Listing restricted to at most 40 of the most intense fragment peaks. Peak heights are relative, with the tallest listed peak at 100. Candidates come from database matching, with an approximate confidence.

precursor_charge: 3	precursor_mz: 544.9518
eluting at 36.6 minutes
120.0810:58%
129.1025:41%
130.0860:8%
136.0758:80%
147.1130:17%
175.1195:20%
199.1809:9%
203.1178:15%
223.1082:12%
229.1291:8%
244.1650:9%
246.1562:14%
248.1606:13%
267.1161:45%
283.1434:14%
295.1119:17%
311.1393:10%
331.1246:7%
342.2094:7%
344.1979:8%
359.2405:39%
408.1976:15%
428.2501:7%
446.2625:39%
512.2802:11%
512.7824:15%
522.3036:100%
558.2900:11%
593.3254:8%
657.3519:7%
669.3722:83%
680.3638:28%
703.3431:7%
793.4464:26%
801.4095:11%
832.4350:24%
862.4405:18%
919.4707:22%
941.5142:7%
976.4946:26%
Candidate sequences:
* VKDTNVGSYFYLAR (prob. 0.99)
Calculated mass: 1631.8308 Da
Precursor error: +1.7 ppm
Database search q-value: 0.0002
Protein: Tetratricopeptide repeat protein (ANACAC_00119, B0M9F6)
Protein positions: 384-397
Observed mass: 1631.834 Da
Order taken from the database: V1-K2, D3-N5
Annotated peaks:
y1	175.1195
y2	246.1562
y3	359.2405
y4	522.3036
y5	669.3722
y6	832.4350
y7	919.4707
y8	976.4946
y12^2	703.3431
b5	558.2900
b6	657.3519
b8	801.4095
y2-NH3	229.1291
y3-NH3	342.2094
int YF-CO	283.1434
int YF	311.1393
int DTN	331.1246
imm. F	120.0810
imm. Y	136.0758

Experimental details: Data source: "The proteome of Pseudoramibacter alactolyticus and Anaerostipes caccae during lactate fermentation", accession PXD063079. Organisms in this study: Anaerostipes caccae and Pseudoramibacter alactolyticus. Experimental condition: material: cells; time: mid-exponential phase. Enzyme used for proteolysis: trypsin. How were the spectra acquired? On Q Exactive, using HCD.